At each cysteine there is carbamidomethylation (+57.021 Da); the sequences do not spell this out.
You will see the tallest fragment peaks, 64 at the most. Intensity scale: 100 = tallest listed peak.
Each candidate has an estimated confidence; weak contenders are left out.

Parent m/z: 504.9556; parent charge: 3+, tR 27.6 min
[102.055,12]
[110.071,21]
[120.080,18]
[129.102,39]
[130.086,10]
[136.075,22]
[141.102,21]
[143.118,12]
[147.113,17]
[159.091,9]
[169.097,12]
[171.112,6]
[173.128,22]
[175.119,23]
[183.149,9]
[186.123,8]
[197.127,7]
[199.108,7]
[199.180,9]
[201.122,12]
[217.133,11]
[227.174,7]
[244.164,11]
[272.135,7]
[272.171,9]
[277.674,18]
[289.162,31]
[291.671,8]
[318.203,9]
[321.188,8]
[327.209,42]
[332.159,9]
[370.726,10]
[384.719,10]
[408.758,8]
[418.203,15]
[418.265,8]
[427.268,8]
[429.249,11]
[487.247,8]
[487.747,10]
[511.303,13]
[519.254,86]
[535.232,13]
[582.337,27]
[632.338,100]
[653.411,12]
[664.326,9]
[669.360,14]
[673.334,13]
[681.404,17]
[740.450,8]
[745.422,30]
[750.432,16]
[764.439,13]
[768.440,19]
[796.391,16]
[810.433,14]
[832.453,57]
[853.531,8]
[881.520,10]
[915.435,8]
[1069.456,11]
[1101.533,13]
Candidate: RKPEAVSILTENR, high
Modified residues: none; Chemical formula: C64H113N21O21; Theoretical neutral mass: 1511.8420 Da; Precursor mass error: +2.0 ppm; Intensity explained: 53%; Bonds covered: 9 of 12; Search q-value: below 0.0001; Taxon: Toxoplasma gondii
Interpreted peaks:
[102.055,12] [E immonium]
[110.071,21] [none]
[120.080,18] [none]
[129.102,39] [none]
[130.086,10] [none]
[136.075,22] [none]
[141.102,21] [none]
[143.118,12] [int AV-CO]
[147.113,17] [none]
[159.091,9] [none]
[169.097,12] [none]
[171.112,6] [int AV]
[173.128,22] [int SI-CO]
[175.119,23] [y1+]
[183.149,9] [none]
[186.123,8] [none]
[197.127,7] [none]
[199.108,7] [none]
[199.180,9] [int IL-CO]
[201.122,12] [int SI]
[217.133,11] [none]
[227.174,7] [int IL]
[244.164,11] [none]
[272.135,7] [y2-NH3+]
[272.171,9] [none]
[277.674,18] [none]
[289.162,31] [y2+]
[291.671,8] [b5++]
[318.203,9] [none]
[321.188,8] [none]
[327.209,42] [none]
[332.159,9] [none]
[370.726,10] [none]
[384.719,10] [b7++]
[408.758,8] [none]
[418.203,15] [y3+]
[418.265,8] [none]
[427.268,8] [none]
[429.249,11] [none]
[487.247,8] [none]
[487.747,10] [none]
[511.303,13] [b4+]
[519.254,86] [y4+]
[535.232,13] [none]
[582.337,27] [b5+]
[632.338,100] [y5+]
[653.411,12] [a6+]
[664.326,9] [none]
[669.360,14] [none]
[673.334,13] [none]
[681.404,17] [b6+]
[740.450,8] [none]
[745.422,30] [y6+]
[750.432,16] [b7-H2O+]
[764.439,13] [none]
[768.440,19] [b7+]
[796.391,16] [none]
[810.433,14] [none]
[832.453,57] [y7+]
[853.531,8] [a8+]
[881.520,10] [b8+]
[915.435,8] [none]
[1069.456,11] [none]
[1101.533,13] [none]

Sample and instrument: The sample was taken from Toxoplasma gondii ME49. Sample details: strain: ME49; extract: in-gel tryptic digest. Enzyme used for proteolysis: trypsin. Data acquired on Orbitrap Eclipse.